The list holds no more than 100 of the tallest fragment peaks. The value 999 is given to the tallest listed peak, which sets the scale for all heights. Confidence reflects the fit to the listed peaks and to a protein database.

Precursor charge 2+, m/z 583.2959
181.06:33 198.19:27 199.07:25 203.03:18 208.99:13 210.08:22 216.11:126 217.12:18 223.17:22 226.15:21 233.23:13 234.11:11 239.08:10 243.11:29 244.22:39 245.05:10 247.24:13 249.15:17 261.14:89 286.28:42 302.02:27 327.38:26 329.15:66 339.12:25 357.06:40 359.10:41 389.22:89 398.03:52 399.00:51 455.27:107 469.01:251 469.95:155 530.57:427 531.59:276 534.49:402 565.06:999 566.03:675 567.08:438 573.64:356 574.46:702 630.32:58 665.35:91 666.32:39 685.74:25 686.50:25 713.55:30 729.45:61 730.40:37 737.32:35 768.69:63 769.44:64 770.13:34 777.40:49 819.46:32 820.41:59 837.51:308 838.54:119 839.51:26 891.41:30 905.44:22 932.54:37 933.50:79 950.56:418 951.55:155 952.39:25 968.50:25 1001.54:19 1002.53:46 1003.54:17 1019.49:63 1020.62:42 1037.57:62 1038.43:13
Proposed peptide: SQLD[Carbamidomethyl]EFKNK (0.70)
Neutral mass: 1164.577 Da
Explained peaks:
198.19: b2-H2O
216.11: b2
243.11: y2-H2O
244.22: y2-NH3
261.14: y2
329.15: b3
389.22: y3
574.46: prec-H2O²⁺
630.32: b5
665.35: y5
666.32: y5 M+1
777.40: b6
819.46: y6-H2O
820.41: y6-NH3
837.51: y6
838.54: y6 M+1
905.44: b7
932.54: y7-H2O
933.50: y7-NH3
950.56: y7
951.55: y7 M+1
1002.53: b8-NH3
1003.54: b8-NH3 M+1
1019.49: b8
1020.62: b8 M+1

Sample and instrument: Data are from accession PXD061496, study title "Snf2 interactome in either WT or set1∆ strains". Derived from Saccharomyces cerevisiae. Proteins were digested with trypsin. Acquisition was done on Orbitrap Fusion. Fragment masses are of low resolution, good to about 0.5 m/z.